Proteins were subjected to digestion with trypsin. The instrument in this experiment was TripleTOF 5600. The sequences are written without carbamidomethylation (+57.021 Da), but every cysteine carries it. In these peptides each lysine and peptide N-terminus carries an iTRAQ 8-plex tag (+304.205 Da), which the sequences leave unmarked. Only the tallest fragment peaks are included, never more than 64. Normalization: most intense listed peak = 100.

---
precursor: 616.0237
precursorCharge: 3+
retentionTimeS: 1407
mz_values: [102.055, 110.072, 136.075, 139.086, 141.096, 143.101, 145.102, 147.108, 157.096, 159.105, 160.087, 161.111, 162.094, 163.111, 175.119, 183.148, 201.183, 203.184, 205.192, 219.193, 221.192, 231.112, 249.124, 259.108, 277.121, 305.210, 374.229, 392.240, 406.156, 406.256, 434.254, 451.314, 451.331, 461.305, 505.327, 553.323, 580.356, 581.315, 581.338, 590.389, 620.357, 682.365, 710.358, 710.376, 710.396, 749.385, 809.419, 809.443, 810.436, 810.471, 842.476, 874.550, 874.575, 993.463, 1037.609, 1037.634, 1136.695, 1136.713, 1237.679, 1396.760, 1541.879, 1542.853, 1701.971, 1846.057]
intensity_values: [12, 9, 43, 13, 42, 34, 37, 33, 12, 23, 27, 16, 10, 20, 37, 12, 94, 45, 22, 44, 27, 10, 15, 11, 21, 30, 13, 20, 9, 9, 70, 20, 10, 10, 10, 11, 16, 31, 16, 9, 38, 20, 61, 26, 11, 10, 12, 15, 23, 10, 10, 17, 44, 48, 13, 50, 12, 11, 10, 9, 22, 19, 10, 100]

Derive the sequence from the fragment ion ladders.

The precursor, m/z 616.0237 with charge state 3+, has neutral mass 1845.049 Da.

Beginning at water plus a proton (19.018), read the y ions from the C-terminus:
y1 175.119: +156.101 = R
y? 874.575: +699.456 = a gap, not read here
y? 1037.634: +163.059 = Y
y? 1136.713: +99.079 = V
Spacing between the final y ion and MH+: 709.34 = a gap, not read here

For the b series, read from the N-terminus and start from a proton (1.007):
b1 434.254: +433.247 = E with the terminal +304.21
b2 581.315: +147.061 = F
b3 710.358: +129.043 = E
b4 809.443: +99.085 = V

Sequence with mass gaps: EFEVY<699.456>R.

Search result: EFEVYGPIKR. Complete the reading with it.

699.456: GPIK(itraq8), 699.459 by calculation
The whole peptide comes to 1845.061 Da, against 1845.049 measured.

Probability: 99%
Peak annotations: E immonium 102.055; Y immonium 136.075; y1 175.119; cleaved tag 305.210; a1 406.256; b1 434.254; a2 553.323; b2 581.315; y2-NH3 590.389; a3 682.365; b3 710.358; b4 809.443; y5 874.575; y6 1037.634; y7 1136.713; prec 1846.057